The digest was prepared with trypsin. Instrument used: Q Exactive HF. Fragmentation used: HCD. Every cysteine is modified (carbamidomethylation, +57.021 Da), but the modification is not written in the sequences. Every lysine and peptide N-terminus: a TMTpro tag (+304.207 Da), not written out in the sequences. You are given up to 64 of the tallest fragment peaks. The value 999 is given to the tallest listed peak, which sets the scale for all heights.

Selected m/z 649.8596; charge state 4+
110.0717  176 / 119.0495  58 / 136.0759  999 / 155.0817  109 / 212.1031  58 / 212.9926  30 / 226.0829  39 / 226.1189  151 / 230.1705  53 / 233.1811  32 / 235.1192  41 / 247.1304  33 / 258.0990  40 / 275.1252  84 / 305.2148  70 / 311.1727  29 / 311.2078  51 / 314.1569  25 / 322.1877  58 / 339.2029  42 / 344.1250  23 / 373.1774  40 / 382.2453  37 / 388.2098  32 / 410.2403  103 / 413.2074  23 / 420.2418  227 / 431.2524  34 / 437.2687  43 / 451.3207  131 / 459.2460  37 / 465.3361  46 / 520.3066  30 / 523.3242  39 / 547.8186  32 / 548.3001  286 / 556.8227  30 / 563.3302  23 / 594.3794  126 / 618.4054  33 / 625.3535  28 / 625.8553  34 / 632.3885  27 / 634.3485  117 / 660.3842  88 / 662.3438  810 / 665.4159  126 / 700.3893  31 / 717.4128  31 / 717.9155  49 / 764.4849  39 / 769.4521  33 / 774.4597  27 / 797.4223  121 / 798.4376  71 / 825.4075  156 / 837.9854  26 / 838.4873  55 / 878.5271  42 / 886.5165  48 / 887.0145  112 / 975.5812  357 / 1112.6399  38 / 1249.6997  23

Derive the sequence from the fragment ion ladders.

For precursor m/z 649.8596 and charge 4+: neutral mass 2595.409 Da.

Take water plus a proton (19.018) as the start and read the y series from the C-terminus:
y1 451.3207: +432.3029 = K(+304.21)
y2 594.3794: +143.0587 = E(+14.02)
y3 665.4159: +71.0365 = A
y4 764.4849: +99.0690 = V
y5 878.5271: +114.0422 = N
y6 975.5812: +97.0541 = P
y7 1112.6399: +137.0587 = H
y8 1249.6997: +137.0598 = H
Between the last y ion and the whole peptide (MH+): 1346.72 = an unread stretch

Beginning at a proton (1.007), read the b ions from the N-terminus:
b1 420.2418: +419.2345 = D with the terminal +304.21
b2 548.3001: +128.0583 = Q
b3 662.3438: +114.0437 = N
b4 825.4075: +163.0637 = Y

Joining the ladders at b 825.4075 and y 1249.6997: 522.32 = an unread stretch

Reading, N- to C-terminus: DQNY[gap 522.32]HHPNVAE(me)K (unresolved stretches are given as masses).

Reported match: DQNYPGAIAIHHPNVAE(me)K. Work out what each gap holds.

- PGAIAI: calculated 522.317, observed 522.32
Peptide mass: 2595.405 Da (calculated).

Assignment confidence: 0.90
Annotation: 451.3207 -> y1 | 594.3794 -> y2 | 665.4159 -> y3 | 764.4849 -> y4 | 878.5271 -> y5 | 975.5812 -> y6 | 1112.6399 -> y7 | 556.8227 -> y7^2+ | 1249.6997 -> y8 | 625.3535 -> y8^2+ | 717.4128 -> y10^2+ | 837.9854 -> y13^2+ | 886.5165 -> y14^2+ | 420.2418 -> b1 | 548.3001 -> b2 | 662.3438 -> b3 | 825.4075 -> b4 | 431.2524 -> y5-NH3^2+ | 547.8186 -> y7-H2O^2+ | 520.3066 -> a2 | 634.3485 -> a3 | 155.0817 -> PG internal | 212.1031 -> PN internal | 226.1189 -> PGA internal | 235.1192 -> HP internal | 247.1304 -> HH-CO internal | 275.1252 -> HH internal | 311.1727 -> PNV internal | 322.1877 -> AIH internal | 339.2029 -> PGAI internal | 388.2098 -> IHH internal | 410.2403 -> PGAIA internal | 459.2460 -> AIHH internal | 523.3242 -> PGAIAI internal | 110.0717 -> Imm-H | 136.0759 -> Imm-Y | 305.2148 -> whole tag | 625.8553 -> y8^2+ M+1 | 717.9155 -> y10^2+ M+1